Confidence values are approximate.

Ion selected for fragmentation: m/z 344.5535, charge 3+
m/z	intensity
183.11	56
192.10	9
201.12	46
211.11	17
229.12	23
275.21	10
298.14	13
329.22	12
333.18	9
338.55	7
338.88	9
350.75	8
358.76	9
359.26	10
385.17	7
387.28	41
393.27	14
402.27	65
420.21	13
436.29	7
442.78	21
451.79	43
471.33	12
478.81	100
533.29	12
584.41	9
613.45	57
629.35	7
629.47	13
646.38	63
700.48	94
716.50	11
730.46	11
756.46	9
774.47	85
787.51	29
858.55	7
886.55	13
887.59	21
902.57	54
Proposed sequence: EVSSIIKKK
How sure: 0.99
Chemical formula: C46H86N12O14; Bond coverage: 7 of 8; From protein: ADP-ribosylation factor GTPase-activating protein 3 (ARFGAP3, Q9NP61); Location: 209-217; Organism: Homo sapiens; Precursor neutral mass: 1030.639 Da
Marked peaks: 700.48 z6 | 774.47 c7 | 402.27 y7^2+ | 646.38 c6 | 613.45 z5 | 902.57 c8 | 201.12 a2 | 451.79 c8^2+ | 387.28 z3 | 787.51 z7 | 229.12 b2 | 887.59 z8+1 | 211.11 b2-18 | 393.27 y7-18^2+ | 629.47 y5 | 420.21 c4 | 298.14 b3-18 | 533.29 c5 | 716.50 y6 | 275.21 y2 | 333.18 c3 | 338.88 prec-17^3+ | 358.76 y6^2+ | 350.75 z6^2+ | 385.17 b4-18 | 629.35 b6

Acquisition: Taxonomy: Homo sapiens. Cell lysis, HLA class I capture with W6/32 or HLA-DR capture with L243 on Protein A Sepharose, acetic acid elution, MWCO filtration, C18 StageTip desalting; nanoLC-MS/MS on in-house C18 columns, Orbitrap Elite (patients) or Fusion Lumos (cell lines). Sample details: clinical group: acute myeloid leukemia; extract: HLA-bound peptides (immunoprecipitation). Proteolytic digestion was not part of the sample preparation. Fragmentation technique: EThcD.